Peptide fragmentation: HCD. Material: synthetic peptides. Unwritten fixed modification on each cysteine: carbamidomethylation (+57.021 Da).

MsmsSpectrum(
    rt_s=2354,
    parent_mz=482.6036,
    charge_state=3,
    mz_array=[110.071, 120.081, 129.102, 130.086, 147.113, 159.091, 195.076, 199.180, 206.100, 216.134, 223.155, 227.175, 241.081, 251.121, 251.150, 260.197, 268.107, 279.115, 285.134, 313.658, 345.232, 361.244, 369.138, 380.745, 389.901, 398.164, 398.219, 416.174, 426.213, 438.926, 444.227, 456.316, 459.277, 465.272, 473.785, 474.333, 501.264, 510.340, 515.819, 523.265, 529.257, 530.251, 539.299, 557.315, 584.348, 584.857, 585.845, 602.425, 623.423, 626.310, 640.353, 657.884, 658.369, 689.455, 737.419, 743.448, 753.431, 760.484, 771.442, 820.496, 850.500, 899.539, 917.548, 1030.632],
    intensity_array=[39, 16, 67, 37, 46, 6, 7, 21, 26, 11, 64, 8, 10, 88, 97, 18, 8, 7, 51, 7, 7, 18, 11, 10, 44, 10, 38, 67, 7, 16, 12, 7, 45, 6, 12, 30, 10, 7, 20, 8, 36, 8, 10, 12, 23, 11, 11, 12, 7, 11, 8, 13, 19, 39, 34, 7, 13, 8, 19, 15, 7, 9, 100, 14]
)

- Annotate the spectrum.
  y1 at 147.113 | y2 at 260.197 | y3 at 361.244 | y4 at 474.333 | y5 at 602.425 | y6 at 689.455 | y6++ at 345.232 | y7 at 820.496 | y8 at 917.548 | y8++ at 459.277 | y9 at 1030.632 | y9++ at 515.819 | y10++ at 584.348 | y10+++ at 389.901 | y11++ at 657.884 | y11+++ at 438.926 | b2 at 279.115 | b3 at 416.174 | b4 at 529.257 | b5 at 626.310 | b5++ at 313.658 | y1-H2O at 129.102 | y1-NH3 at 130.086 | y4-H2O at 456.316 | y8-H2O at 899.539 | b3-H2O at 398.164 | a2 at 251.121 | a4 at 501.264 | internal SK at 216.134 | internal HL-CO at 223.155 | internal HL at 251.150 | internal FH at 285.134 | internal FHL at 398.219 | internal PMSK at 444.227 | internal PMSKL at 557.315 | immonium H at 110.071 | immonium F at 120.081

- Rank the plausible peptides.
  1. MFHLPMSKLTIK, secure, 99%